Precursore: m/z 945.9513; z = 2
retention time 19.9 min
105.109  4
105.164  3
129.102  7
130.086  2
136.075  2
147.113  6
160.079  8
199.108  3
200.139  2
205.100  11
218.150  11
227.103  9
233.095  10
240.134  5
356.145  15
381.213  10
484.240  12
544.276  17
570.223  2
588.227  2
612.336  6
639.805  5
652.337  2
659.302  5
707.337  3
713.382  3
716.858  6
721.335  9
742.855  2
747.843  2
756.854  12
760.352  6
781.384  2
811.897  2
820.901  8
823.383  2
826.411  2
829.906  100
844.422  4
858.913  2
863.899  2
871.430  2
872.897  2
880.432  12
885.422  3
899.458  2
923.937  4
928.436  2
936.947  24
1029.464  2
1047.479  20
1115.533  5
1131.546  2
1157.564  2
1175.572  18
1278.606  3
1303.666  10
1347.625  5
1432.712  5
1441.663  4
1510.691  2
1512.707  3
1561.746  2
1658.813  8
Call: MTPEEKKTWTDYYAK [confident, 99%]
Chemical formula: C86H127N19O27S; Bonds covered: 13 of 14; Neutral mass: 1889.888 Da; Residues whose order the peaks leave open: T8-W9
Annotation: 129.102 -> y1-H2O, 130.086 -> y1-NH3, 136.075 -> Y immonium, 147.113 -> y1, 199.108 -> int(TP), 200.139 -> y2-H2O, 205.100 -> a2, 218.150 -> y2, 227.103 -> int(PE), 233.095 -> b2, 356.145 -> int(PEE), 381.213 -> y3, 484.240 -> int(PEEK), 544.276 -> y4, 570.223 -> b5-H2O, 588.227 -> b5, 612.336 -> int(PEEKK), 652.337 -> y10²⁺, 659.302 -> y5, 713.382 -> int(PEEKKT), 716.858 -> y11²⁺, 760.352 -> y6, 781.384 -> y12²⁺, 820.901 -> y13-H2O²⁺, 826.411 -> b7-H2O, 829.906 -> y13²⁺, 844.422 -> b7, 863.899 -> b14-H2O²⁺, 871.430 -> y14-H2O²⁺, 872.897 -> b14²⁺, 880.432 -> y14²⁺, 928.436 -> b8-NH3, 936.947 -> prec-H2O²⁺, 1029.464 -> y8-H2O, 1047.479 -> y8, 1131.546 -> b9, 1157.564 -> y9-H2O, 1175.572 -> y9, 1303.666 -> y10, 1347.625 -> b11, 1432.712 -> y11, 1510.691 -> b12, 1561.746 -> y12, 1658.813 -> y13

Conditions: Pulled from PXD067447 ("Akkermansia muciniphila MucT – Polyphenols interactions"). The biological material was derived from Akkermansia muciniphila ATCC BAA-835. Peptides were produced with trypsin as the protease. Mass spectrometer Orbitrap Exploris 480, fragmentation HCD.